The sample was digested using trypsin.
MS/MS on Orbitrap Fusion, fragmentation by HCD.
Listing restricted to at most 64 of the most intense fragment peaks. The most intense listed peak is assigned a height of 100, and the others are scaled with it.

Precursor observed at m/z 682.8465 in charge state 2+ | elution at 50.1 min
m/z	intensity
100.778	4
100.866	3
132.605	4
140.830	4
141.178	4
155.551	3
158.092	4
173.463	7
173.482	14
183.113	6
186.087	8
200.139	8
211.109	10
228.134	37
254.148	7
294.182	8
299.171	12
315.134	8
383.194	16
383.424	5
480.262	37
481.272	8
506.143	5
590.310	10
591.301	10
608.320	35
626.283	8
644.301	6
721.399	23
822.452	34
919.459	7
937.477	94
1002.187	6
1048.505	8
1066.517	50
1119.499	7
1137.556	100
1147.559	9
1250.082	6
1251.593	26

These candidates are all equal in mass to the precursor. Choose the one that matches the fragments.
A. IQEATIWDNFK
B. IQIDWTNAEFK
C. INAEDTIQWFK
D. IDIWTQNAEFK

Chosen: C (INAEDTIQWFK). Ion types: b and y; matched: 2 for A, 2 for B, 11 for C and 2 for D.

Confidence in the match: near certain, 99%
Marked peaks: 1137.56 -> y9, 937.48 -> y7, 1066.52 -> y8, 228.13 -> b2, 480.26 -> y3, 608.32 -> y4, 822.45 -> y6, 1251.59 -> y10, 721.40 -> y5, 299.17 -> b3, 211.11 -> b2-NH3, 591.30 -> y4-NH3, 590.31 -> y4-H2O, 294.18 -> y2, 186.09 -> int(NA), 200.14 -> a2, 626.28 -> b6-H2O, 1048.51 -> y8-H2O, 919.46 -> y7-H2O, 158.09 -> int(NA-CO)